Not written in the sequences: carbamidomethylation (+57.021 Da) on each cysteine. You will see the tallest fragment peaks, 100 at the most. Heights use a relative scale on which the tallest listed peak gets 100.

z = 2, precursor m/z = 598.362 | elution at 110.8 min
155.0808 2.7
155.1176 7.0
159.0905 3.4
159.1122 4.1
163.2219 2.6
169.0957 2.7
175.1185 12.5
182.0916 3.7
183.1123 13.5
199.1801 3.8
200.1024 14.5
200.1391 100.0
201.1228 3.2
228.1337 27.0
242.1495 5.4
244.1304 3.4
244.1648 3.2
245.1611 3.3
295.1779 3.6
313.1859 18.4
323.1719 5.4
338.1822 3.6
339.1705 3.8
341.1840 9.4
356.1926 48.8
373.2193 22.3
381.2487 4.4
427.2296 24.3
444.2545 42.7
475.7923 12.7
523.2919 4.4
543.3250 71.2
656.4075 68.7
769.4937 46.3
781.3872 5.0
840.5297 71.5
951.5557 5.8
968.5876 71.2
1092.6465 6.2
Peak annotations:
- y1, 175.1185
- y5, 543.3250
- y6, 656.4075
- y7, 769.4937
- y8, 840.5297
- b2, 242.1495
- b3, 356.1926
- b4, 427.2296
- b3-H2O, 338.1822
- b5-NH3, 523.2919
- internal AP, 169.0957
Peptide matches:
- LQNALLLAPSR	99%
Modified residues: none | Molecular formula: C53H94N16O15 | Explained intensity: 47% | Cleavages seen: 6 of 10 | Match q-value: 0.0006 | Order taken from the database: L1-Q2, L7-S10

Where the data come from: The sample was digested using trypsin. Which instrument? Orbitrap Fusion.